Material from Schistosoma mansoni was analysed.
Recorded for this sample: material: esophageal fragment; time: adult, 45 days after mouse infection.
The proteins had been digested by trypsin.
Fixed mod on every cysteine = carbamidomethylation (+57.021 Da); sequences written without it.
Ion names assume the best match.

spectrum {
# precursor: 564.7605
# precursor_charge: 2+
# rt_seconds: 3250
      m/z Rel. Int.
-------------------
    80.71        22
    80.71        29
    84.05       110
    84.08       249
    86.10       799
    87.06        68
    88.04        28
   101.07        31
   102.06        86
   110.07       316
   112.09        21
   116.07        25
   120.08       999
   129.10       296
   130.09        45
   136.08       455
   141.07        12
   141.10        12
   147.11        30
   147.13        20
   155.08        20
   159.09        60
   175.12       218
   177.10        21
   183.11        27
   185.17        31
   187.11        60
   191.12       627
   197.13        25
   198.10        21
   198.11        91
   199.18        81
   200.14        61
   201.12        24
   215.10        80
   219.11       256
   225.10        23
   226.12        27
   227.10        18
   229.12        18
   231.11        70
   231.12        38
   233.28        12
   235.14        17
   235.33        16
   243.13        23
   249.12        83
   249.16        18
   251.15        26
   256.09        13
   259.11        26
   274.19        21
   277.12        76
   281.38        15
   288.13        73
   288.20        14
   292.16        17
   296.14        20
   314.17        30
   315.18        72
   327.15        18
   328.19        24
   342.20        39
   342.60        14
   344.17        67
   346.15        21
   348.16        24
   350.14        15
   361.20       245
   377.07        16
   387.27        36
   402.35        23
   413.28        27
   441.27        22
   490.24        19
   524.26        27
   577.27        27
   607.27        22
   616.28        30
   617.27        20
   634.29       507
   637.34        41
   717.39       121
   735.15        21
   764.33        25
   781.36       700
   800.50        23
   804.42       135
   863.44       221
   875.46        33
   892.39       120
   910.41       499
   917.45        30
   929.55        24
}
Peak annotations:
- 175.12: y1
- 361.20: y2
- 490.24: y3
- 577.27: y4
- 634.29: y5
- 781.36: y6
- 910.41: y7
- 219.11: b2
- 348.16: b3
- 344.17: y2-NH3
- 616.28: y5-H2O
- 617.27: y5-NH3
- 764.33: y6-NH3
- 892.39: y7-H2O
- 191.12: a2
- 249.12: internal FE-CO
- 259.11: internal FE-H2O
- 277.12: internal FE
- 84.05: immonium E-H2O
- 102.06: immonium E
- 112.09: immonium R-NH3
- 120.08: immonium F
- 159.09: immonium W
Possible identities: {"AFEFGSEWR": 0.99}
Theoretical neutral mass: 1127.5036 Da | Bonds covered: 7 of 8 | Protein match: Putative aldehyde dehydrogenase (G4VN20) | Organism: Schistosoma mansoni
Likely co-fragmented peptide: IIDVVYNASSNELVR [z=3] - y2 274.19, b3 342.20, y3 387.27, b4 441.27, y6 717.39, y7 804.42, y8 875.46